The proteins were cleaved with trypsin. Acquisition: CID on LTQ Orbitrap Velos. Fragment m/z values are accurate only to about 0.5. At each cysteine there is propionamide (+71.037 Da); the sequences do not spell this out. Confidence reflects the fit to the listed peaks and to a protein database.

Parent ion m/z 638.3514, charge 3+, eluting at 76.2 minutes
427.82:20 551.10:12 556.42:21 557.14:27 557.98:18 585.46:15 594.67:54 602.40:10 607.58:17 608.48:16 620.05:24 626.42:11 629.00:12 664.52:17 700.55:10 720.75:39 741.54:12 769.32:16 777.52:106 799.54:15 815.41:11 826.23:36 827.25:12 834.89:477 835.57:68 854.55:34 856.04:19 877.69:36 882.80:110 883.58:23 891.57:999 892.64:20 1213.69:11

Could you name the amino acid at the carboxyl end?
Leucine or isoleucine, symbol L/I.

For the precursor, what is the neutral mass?
1912.032 Da; that is (m/z − 1.00728) times 3.

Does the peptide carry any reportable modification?
No, none.

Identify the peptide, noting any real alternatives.
#1 GKDAALNAIEMVNLLDII - confident

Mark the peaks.
556.42 is b6; 854.55 is b9 +NAI; 427.82 is b9++; 1213.69 is b12 +EMV; 720.75 is b14++ +NL; 777.52 is b15++ +L; 834.89 is b16++ +D; 891.57 is b17++ +I; 826.23 is b16-H2O++; 882.80 is b17-H2O++

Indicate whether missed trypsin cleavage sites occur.
1 missed, following K2.

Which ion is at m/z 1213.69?
m/z 1213.69, ion b12, the first 12 residues (GKDAALNAIEMV), charge 1+.

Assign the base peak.
m/z 891.57 represents b17++, namely the first 17 residues (GKDAALNAIEMVNLLDI), charge 2+.